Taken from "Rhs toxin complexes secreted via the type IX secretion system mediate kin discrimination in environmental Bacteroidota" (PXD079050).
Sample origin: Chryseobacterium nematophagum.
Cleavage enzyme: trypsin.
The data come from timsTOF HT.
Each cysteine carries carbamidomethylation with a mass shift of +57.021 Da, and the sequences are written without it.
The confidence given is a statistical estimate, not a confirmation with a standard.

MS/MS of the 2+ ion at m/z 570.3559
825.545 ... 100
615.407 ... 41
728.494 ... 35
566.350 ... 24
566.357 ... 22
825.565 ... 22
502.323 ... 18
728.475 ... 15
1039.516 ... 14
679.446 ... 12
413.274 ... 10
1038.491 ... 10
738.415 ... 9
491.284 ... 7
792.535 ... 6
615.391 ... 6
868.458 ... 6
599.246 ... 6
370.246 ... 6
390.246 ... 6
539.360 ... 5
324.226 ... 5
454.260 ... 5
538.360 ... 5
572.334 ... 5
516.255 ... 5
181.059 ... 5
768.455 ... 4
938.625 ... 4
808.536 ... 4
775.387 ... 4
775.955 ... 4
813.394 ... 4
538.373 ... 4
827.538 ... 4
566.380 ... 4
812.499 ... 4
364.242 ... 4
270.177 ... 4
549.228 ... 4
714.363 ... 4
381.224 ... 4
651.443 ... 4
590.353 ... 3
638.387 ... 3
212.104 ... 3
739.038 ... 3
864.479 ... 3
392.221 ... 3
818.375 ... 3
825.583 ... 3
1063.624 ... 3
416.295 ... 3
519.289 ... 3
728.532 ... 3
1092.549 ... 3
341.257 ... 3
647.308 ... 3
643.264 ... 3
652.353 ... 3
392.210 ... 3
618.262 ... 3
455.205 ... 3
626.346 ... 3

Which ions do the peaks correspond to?
502.32 y4; 615.41 y5 +I; 728.49 y6 +I; 825.55 y7 +P; 413.27 y7++; 938.63 y8 +L; 638.39 b6; 324.23 int LPI; 566.36 int PIILE

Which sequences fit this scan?
1. SNLPIILEIK - very high, 99%